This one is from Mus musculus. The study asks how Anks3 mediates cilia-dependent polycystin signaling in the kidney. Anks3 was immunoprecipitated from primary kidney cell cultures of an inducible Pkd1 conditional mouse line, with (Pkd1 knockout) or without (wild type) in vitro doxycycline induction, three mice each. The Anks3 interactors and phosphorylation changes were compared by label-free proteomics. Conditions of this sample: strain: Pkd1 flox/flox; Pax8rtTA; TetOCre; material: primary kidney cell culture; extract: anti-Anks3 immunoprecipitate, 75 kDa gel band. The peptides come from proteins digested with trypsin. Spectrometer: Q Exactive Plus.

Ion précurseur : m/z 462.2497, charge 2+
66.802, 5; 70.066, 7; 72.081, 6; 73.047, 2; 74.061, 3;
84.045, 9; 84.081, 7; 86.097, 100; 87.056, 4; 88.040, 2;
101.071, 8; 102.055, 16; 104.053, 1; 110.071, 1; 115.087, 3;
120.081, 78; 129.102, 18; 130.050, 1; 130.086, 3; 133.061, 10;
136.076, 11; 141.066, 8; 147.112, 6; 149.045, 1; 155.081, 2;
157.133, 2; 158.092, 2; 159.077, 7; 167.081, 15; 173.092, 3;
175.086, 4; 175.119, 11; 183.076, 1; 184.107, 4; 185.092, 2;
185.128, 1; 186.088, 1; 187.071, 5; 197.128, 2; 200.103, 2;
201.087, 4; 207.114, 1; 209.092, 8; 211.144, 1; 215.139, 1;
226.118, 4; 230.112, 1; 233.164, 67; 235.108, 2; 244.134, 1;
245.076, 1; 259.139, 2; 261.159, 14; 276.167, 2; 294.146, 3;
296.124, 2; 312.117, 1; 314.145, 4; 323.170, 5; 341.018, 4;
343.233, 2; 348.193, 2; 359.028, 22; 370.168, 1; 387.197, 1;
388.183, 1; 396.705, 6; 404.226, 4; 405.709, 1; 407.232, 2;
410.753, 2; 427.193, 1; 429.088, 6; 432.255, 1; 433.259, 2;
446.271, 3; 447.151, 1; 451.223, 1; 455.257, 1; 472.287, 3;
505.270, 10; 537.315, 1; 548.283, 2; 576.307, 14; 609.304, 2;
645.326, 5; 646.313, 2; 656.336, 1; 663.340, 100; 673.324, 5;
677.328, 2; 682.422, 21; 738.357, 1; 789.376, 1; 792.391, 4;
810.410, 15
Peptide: LFSATQTR
P(correct): 99%
Other possibilities: n/a
Modified residues: none
Elemental formula: C40H66N12O13
Explained intensity: 65%
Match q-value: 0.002
Protein match: ATP-dependent RNA helicase DDX18 (Ddx18, Q8K363)
Protein positions: 352-359
Taxon: Mus musculus
Observed mass: 922.485 Da
Cleavage: one end was not made by the enzyme
Order taken from the database: none
Interpreted peaks: imm T at 74.061, imm Q-NH3 at 84.045, imm L/I at 86.097, imm Q at 101.071, imm F at 120.081, internal-SA-H2O at 141.066, internal-AT-H2O at 155.081, y1-NH3 at 158.092, internal-SA at 159.077, internal-AT at 173.092, y1 at 175.119, internal-FS-CO at 207.114, internal-TQ at 230.112, a2 at 233.164, internal-FS at 235.108, y4-H2O 2+ at 244.134, y2-NH3 at 259.139, b2 at 261.159, y2 at 276.167, y6-H2O 2+ at 323.170, b3 at 348.193, y3-NH3 at 387.197, internal-SATQ at 388.183, y7-H2O 2+ at 396.705, y3 at 404.226, y7 2+ at 405.709, y4 at 505.270, y5 at 576.307, y6-H2O at 645.326, y6-NH3 at 646.313, y6 at 663.340, y7-H2O at 792.391, y7 at 810.410